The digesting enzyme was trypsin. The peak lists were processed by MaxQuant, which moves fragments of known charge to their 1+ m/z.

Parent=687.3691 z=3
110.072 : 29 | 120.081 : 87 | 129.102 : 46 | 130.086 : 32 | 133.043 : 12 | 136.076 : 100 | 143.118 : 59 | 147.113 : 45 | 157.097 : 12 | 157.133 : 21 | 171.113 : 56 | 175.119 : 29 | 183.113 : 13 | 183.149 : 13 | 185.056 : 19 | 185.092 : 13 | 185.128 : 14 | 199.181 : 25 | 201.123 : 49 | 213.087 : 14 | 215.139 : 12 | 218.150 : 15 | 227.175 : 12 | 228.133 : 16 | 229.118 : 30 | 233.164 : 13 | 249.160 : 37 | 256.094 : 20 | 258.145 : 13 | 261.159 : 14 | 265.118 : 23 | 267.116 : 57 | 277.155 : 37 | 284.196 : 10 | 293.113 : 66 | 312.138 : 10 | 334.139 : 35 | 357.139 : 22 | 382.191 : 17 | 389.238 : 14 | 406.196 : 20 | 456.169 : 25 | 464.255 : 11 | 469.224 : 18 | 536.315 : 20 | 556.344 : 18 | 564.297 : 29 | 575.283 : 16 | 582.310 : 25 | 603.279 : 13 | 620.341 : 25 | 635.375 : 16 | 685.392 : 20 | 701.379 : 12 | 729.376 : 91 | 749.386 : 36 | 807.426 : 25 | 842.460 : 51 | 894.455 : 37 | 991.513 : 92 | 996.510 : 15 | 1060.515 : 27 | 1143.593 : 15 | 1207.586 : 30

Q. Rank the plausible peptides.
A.
1. MIHSLFIINPSGDVFLEK	99%

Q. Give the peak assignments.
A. 991.513 [y9] | 729.376 [b6] | 120.081 [imm(F)] | 842.460 [b7] | 129.102 [y1-H2O] | 147.113 [y1] | 894.455 [y8] | 130.086 [y1-NH3] | 110.072 [imm(H)] | 564.297 [b5-H2O] | 582.310 [b5] | 807.426 [y7] | 357.139 [internal PSGD] | 536.315 [y4] | 469.224 [b4] | 382.191 [b3] | 635.375 [y5] | 389.238 [y3] | 258.145 [y2-H2O] | 603.279 [internal PSGDVF] | 701.379 [a6]

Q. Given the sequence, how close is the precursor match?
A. A theoretical m/z of 687.3677 puts the error at +2.1 ppm.

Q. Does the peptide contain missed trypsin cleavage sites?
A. There are none.

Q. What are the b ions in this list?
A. b3, b4, b5, b6 and b7.